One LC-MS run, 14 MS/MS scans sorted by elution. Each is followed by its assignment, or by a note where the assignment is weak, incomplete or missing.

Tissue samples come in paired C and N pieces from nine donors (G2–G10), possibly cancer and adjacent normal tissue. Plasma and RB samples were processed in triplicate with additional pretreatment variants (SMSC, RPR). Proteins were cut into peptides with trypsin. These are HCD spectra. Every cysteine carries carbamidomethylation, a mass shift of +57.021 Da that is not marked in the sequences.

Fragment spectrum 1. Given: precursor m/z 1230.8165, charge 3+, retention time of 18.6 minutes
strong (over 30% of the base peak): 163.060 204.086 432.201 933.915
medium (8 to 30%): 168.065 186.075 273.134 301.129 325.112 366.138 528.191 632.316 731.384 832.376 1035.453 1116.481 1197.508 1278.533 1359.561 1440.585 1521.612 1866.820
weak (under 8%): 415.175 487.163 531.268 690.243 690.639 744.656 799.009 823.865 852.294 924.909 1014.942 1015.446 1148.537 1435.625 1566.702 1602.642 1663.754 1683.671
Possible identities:
#1 HYTN[+2026.6870]SSQDVTVPCR: highly likely
Bond coverage: 6 of 13
Labelled peaks: HexNAc-2H2O oxonium = 168.065 | HexNAc-H2O oxonium = 186.075 | HexNAc oxonium = 204.086 | a(2) = 273.134 | b(2) = 301.129 | HexHexNAc oxonium = 366.138 | y(3)-NH3 = 415.175 | y(3) = 432.201 | Hex2HexNAc oxonium = 528.191 | y(4) = 531.268 | y(5) = 632.316 | Y2+++ = 690.639 | y(6) = 731.384 | Y3+++ = 744.656 | Y0++ = 832.376 | Y1++ = 933.915 | Y2++ = 1035.453 | y(10) = 1148.537 | Y4++ = 1197.508 | Y5++ = 1278.533 | Y0 = 1663.754 | Y1 = 1866.820

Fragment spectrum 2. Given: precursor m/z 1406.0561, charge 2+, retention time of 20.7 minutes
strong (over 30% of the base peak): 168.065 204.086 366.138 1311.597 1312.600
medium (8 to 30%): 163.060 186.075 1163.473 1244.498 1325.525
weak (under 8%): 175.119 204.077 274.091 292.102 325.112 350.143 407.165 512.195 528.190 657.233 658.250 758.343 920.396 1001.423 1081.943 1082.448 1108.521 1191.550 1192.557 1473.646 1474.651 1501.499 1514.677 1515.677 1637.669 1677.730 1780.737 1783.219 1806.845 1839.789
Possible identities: no peptide assigned

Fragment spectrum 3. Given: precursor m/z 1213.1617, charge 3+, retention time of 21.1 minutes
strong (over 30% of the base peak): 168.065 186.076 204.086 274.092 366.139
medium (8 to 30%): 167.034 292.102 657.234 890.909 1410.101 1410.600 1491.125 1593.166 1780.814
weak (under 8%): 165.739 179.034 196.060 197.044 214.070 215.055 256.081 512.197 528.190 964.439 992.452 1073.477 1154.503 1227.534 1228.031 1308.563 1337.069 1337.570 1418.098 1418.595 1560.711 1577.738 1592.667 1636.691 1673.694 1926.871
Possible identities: unknown

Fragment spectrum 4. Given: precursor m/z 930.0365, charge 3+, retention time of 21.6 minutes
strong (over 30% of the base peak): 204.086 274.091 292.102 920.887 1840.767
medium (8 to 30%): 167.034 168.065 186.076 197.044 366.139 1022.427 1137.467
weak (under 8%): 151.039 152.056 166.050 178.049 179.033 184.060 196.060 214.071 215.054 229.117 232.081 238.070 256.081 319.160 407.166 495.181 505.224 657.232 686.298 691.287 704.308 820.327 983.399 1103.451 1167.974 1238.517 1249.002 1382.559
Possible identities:
#1 IDETGSTPGYEGEGEGDK with O-linked sugar of composition HexNAc1Hex1NeuAc2 (+947.323 Da); the site is not settled: highly likely
Labelled peaks: HexNAc-2H2O oxonium = 168.065 | HexNAc-H2O oxonium = 186.076 | HexNAc oxonium = 204.086 | b(2) = 229.117 | NeuAc-H2O oxonium = 274.091 | NeuAc oxonium = 292.102 | y(3) = 319.160 | HexHexNAc oxonium = 366.139 | y(5) = 505.224 | HexHexNAcNeuAc oxonium = 657.232 | b(7)-H2O = 686.298 | y(7) = 691.287 | b(7) = 704.308 | y(8) = 820.327 | Y0++ = 920.887 | y(9) = 983.399 | Y1++ = 1022.427 | y(11) = 1137.467 | y(12) = 1238.517 | y(14) = 1382.559 | Y0 = 1840.767

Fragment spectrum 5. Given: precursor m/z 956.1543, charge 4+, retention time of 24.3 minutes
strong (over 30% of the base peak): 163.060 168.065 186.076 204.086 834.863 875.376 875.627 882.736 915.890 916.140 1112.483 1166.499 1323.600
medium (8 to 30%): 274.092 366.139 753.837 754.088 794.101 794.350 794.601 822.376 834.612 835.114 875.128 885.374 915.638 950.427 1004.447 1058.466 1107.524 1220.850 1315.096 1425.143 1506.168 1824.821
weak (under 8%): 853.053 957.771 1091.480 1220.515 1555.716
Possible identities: unknown

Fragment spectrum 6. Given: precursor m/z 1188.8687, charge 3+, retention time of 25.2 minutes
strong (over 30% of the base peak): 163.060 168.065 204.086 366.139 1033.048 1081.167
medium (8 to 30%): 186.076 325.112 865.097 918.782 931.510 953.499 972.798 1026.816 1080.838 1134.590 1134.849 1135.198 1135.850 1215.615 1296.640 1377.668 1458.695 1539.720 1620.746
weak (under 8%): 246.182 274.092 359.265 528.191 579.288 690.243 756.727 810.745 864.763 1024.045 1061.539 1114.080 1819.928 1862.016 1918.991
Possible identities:
#1 YTGTRPSNLANNTILVK carrying about 1703 Da of N-glycan of unsettled composition: highly likely
Labelled peaks: HexNAc-2H2O oxonium = 168.065 | HexNAc-H2O oxonium = 186.076 | HexNAc oxonium = 204.086 | y(2) = 246.182 | y(3) = 359.265 | HexHexNAc oxonium = 366.139 | Hex2HexNAc oxonium = 528.191 | b(5) = 579.288 | Y2+++ = 756.727 | Y3+++ = 810.745 | Y4+++ = 864.763 | Y4+++ M+1 = 865.097 | Y5+++ = 918.782 | Y0++ = 931.510 | Y1++ = 1033.048 | b(10) = 1061.539 | Y2++ = 1134.590 | Y3++ = 1215.615 | Y4++ = 1296.640 | Y5++ = 1377.668 | Y0 = 1862.016

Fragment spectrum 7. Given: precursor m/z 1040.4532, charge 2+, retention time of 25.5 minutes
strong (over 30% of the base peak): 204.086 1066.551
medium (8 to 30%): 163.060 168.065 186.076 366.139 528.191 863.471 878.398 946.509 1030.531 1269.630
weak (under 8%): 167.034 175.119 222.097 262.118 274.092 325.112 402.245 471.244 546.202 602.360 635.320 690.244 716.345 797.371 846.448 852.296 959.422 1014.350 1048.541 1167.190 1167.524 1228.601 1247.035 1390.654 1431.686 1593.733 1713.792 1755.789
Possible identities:
#1 NFSIQVR, glycosylated (about 1216 Da of glycan, composition uncertain): highly likely
Labelled peaks: HexNAc-2H2O oxonium = 168.065 | y(1) = 175.119 | HexNAc-H2O oxonium = 186.076 | HexNAc oxonium = 204.086 | b(2) = 262.118 | HexHexNAc oxonium = 366.139 | y(3) = 402.245 | Hex2HexNAc oxonium = 528.191 | y(5) = 602.360 | Y2++ = 635.320 | Y3++ = 716.345 | Y4++ = 797.371 | Y0 = 863.471 | Y5++ = 878.398 | Y1 = 1066.551 | Y2 = 1269.630 | Y3 = 1431.686 | Y4 = 1593.733 | Y5 = 1755.789

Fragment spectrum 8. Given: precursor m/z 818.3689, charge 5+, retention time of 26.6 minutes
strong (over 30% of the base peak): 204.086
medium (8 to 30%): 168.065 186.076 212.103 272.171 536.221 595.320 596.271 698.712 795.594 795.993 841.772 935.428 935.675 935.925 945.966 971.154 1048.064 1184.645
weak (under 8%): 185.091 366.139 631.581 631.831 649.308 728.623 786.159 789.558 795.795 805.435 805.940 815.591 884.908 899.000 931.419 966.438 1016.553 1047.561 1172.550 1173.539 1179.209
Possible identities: none found

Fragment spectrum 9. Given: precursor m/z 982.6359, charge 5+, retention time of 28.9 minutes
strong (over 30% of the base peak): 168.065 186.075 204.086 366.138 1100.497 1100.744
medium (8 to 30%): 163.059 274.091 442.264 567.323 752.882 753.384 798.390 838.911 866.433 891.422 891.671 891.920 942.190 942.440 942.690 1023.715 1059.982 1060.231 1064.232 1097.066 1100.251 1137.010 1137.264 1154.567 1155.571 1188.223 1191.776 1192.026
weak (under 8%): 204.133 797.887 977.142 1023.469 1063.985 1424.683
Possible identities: none found

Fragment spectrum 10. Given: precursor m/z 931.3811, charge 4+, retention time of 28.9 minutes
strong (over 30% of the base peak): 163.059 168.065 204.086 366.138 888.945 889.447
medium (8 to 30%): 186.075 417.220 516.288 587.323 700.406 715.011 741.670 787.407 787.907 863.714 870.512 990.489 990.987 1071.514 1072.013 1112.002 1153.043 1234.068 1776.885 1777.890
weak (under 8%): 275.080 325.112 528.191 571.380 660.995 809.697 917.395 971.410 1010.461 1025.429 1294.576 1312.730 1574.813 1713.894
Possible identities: unknown

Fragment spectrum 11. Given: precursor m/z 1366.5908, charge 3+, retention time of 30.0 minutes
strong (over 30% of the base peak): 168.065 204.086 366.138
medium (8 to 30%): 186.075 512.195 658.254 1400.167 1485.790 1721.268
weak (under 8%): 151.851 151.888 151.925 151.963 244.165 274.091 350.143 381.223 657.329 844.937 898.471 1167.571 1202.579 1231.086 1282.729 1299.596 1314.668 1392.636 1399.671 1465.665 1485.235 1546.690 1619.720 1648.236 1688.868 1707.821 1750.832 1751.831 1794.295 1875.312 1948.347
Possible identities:
#1 AEFNITLIHPK with an N-glycan of about 2815 Da, composition not settled: highly likely
Labelled peaks: HexNAc-2H2O oxonium = 168.065 | HexNAc-H2O oxonium = 186.075 | HexNAc oxonium = 204.086 | y(2) = 244.165 | NeuAc-H2O oxonium = 274.091 | HexHexNAc oxonium = 366.138 | y(3) = 381.223 | HexHexNAcFuc oxonium = 512.195 | Y2++ = 844.937 | Y0 = 1282.729 | Y1 = 1485.790 | Y2 = 1688.868

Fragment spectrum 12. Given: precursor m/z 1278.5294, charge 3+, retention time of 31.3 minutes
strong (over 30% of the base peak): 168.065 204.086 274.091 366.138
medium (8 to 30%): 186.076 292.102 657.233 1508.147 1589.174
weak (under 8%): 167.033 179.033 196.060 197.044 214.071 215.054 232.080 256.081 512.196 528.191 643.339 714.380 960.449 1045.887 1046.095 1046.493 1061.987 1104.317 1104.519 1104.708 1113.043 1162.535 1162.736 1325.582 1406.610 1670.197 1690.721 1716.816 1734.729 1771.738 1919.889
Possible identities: no reliable match

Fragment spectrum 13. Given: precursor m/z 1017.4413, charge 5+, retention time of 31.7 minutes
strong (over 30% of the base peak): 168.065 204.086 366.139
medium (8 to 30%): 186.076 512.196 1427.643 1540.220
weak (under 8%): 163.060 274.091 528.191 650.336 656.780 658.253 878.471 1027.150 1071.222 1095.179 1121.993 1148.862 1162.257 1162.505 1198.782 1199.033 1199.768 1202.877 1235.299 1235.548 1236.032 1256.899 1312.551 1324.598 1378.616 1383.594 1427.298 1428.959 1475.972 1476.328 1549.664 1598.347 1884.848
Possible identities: not identified

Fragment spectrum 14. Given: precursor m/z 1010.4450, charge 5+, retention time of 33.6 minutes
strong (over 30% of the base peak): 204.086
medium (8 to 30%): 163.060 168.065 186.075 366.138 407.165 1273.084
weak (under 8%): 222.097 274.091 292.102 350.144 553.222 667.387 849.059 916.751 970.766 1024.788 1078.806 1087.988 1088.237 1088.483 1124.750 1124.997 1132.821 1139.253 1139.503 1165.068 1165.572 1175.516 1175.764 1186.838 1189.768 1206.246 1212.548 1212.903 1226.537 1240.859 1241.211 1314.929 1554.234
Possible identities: no reliable match